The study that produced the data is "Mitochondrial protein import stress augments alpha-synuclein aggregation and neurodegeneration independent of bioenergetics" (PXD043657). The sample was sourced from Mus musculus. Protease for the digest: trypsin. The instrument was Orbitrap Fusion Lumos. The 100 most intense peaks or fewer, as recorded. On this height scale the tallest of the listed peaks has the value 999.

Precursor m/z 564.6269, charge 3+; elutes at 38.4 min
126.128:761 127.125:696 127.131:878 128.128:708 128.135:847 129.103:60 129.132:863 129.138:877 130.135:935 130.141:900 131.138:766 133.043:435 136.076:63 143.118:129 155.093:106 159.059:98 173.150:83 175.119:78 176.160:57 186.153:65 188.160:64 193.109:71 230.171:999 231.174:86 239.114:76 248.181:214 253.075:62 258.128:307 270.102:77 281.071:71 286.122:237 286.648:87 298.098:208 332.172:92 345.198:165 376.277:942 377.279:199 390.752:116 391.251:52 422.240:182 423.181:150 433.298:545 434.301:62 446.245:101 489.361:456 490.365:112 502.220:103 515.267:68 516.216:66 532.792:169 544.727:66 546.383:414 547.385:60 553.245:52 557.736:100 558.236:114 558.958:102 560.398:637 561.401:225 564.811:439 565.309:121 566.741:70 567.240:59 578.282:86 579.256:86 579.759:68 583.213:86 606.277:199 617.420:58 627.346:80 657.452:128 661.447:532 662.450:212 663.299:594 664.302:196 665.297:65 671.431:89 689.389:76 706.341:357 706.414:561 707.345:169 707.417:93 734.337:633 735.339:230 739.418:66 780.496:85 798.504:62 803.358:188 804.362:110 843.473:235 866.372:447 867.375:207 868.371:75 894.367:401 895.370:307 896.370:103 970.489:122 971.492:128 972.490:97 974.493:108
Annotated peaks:
- 376.277: y1 +K[TMT6plex]
- 489.361: y2 +L
- 560.398: y3 +A
- 661.447: y4 +T
- 798.504: y5 +H
- 345.198: b1 +[TMT6plex]-D
- 446.245: b2 +T
- 606.277: b3 +C[Carbamidomethyl]
- 663.299: b4 +G
- 734.337: b5 +A
- 894.367: b6 +C[Carbamidomethyl]
- 516.216: b7++ +H
- 566.741: b8++ +T
- 780.496: y5-H2O
- 390.752: y5-H2O++
- 557.736: b8-H2O++
- 578.282: a3
- 706.341: a5
- 866.372: a6
- 133.043: imm C(cam)
- 230.171: intact tag
- 126.128: tag reporter
- 127.125: tag reporter
- 127.131: tag reporter
- 128.128: tag reporter
- 128.135: tag reporter
- 129.132: tag reporter
- 129.138: tag reporter
- 130.135: tag reporter
- 130.141: tag reporter
- 131.138: tag reporter
- 231.174: intact tag M+1
- 377.279: y1 M+1
- 391.251: y5-H2O++ M+1
- 490.365: y2 M+1
- 558.236: b8-H2O++ M+1
- 561.401: y3 M+1
- 567.240: b8++ M+1
- 662.450: y4 M+1
- 664.302: b4 M+1
- 707.345: a5 M+1
- 735.339: b5 M+1
- 867.375: a6 M+1
- 868.371: a6 M+2
- 895.370: b6 M+1
- 896.370: b6 M+2
Putative IDs:
* [TMT6plex]-DTC[Carbamidomethyl]GAC[Carbamidomethyl]HTALK[TMT6plex], secure, 99%
Formula: C64[13C]8H120N18[15N]2O22S2
Share of listed intensity explained: 71%
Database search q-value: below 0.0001
Protein: Nesprin-1 (Syne1, Q6ZWR6)
Location: 1096-1106
Organism: Mus musculus
Neutral mass: 1690.859 Da
Residues the ladder does not order: none